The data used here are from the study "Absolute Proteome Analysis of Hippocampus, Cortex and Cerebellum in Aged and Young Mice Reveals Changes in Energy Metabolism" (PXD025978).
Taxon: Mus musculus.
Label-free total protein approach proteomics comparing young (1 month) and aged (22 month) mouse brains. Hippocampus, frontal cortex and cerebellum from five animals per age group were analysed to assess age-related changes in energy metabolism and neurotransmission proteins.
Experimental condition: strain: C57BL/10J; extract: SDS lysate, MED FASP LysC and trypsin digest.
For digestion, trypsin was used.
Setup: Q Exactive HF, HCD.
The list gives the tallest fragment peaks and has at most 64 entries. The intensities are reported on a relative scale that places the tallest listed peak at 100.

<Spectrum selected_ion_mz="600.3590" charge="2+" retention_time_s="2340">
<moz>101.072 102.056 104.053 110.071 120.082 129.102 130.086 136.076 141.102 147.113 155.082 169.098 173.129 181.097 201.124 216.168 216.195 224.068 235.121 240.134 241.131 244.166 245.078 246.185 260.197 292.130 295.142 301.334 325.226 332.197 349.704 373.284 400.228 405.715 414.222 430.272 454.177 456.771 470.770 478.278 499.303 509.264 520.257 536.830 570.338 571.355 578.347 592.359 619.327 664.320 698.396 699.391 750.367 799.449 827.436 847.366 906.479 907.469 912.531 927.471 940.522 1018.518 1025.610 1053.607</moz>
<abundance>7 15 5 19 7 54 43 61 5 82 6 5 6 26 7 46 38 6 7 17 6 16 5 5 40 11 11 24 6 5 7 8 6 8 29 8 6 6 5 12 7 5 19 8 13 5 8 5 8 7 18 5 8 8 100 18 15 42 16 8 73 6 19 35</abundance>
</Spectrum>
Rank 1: TRQIAQEIIK 99%
Chemical formula: C52H94N16O16 | Calculated mass: 1198.7034 Da | Precursor mass error: +0.1 ppm | Share of listed intensity explained: 52% | Bonds covered: 6 of 9 | From protein: Kinase suppressor of Ras 1 (Ksr1, Q61097) | Residues: 660-669 | Residues the ladder does not order: T1-I4
Peak labels:
147.113	y1
260.197	y2
373.284	y3
499.303	b4
570.338	b5
698.396	b6
349.704	b6++
827.436	b7
414.222	b7++
940.522	b8
470.770	b8++
1053.607	b9
129.102	y1-H2O
130.086	y1-NH3
241.131	b2-NH3
405.715	b7-NH3++
799.449	a7
912.531	a8
1025.610	a9
101.072	imm Q
102.056	imm E